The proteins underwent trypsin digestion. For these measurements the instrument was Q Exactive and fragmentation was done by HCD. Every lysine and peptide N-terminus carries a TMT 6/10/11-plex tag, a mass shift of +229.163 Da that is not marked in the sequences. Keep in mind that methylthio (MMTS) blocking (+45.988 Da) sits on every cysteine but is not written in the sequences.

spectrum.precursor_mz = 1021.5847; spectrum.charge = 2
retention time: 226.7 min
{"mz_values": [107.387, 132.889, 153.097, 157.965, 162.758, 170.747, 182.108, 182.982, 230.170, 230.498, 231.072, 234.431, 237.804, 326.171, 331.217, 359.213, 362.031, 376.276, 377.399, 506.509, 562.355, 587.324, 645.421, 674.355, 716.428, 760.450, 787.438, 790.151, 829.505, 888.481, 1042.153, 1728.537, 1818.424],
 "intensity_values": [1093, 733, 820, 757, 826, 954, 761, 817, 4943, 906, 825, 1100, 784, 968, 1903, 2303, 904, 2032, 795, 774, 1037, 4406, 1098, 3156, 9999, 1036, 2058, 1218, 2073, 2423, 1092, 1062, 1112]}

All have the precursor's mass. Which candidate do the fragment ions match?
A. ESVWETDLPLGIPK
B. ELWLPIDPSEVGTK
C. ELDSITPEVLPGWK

Candidate C: ELDSITPEVLPGWK. The matched b and y ions number 2 for A, 2 for B and 9 for C.

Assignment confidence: near certain, 99%
Explained peaks: 230.17: intact tag, 326.17: PEV internal, 331.22: a1, 359.21: b1, 376.28: y1, 562.36: y2, 587.32: b3, 674.36: b4, 716.43: y4, 787.44: b5, 829.51: y5, 888.48: b6